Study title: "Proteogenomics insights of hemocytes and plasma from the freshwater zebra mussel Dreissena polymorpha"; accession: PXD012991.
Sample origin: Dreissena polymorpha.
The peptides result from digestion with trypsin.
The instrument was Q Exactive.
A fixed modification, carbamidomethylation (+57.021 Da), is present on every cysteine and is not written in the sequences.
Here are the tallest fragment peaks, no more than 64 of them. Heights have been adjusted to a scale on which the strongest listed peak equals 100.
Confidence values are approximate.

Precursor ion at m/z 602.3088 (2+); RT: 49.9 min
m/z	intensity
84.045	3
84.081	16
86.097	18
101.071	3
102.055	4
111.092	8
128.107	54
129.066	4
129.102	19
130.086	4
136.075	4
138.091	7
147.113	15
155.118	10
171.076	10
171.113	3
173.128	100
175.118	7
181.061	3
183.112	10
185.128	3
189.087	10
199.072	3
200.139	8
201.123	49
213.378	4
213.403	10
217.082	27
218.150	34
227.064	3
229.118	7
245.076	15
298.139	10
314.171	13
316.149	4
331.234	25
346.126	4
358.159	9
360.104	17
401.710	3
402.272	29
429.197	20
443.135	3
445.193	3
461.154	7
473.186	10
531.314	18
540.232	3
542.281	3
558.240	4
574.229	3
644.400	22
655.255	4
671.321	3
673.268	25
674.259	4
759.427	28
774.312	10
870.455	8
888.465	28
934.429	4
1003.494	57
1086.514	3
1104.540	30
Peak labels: 84.045 = immonium E-H2O, 84.081 = immonium K-NH3, 86.097 = immonium L/I, 102.055 = immonium E, 129.102 = y1-H2O, 130.086 = y1-NH3, 147.113 = y1, 173.128 = a2, 183.112 = b2-H2O, 185.128 = internal AI, 189.087 = internal TD-CO, 199.072 = internal TD-H2O, 200.139 = y2-H2O, 201.123 = b2, 217.082 = internal TD, 218.150 = y2, 227.064 = internal DE-H2O, 229.118 = internal DL, 245.076 = internal DE, 298.139 = b3-H2O, 314.171 = internal LEA, 316.149 = b3, 331.234 = y3, 346.126 = internal TDE, 358.159 = internal EDL, 360.104 = internal DED, 402.272 = y4, 429.197 = internal DLEA, 445.193 = b4, 461.154 = internal TDED, 473.186 = internal DEDL, 531.314 = y5, 644.400 = y6, 759.427 = y7, 870.455 = y8-H2O, 888.465 = y8, 1003.494 = y9, 1104.540 = y10
Leading candidate: VTDEDLEAIAK - 99%
Mods: none
Chemical formula: C51H86N12O21
Calculated monoisotopic mass: 1202.6030 Da
Share of listed intensity explained: 78%
Bonds covered: 10 of 10
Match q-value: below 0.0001
Protein match: Caspase-8 (DPMN_182807, A0A9D4DGD4)
Protein's organism: Dreissena polymorpha
Order taken from the database: none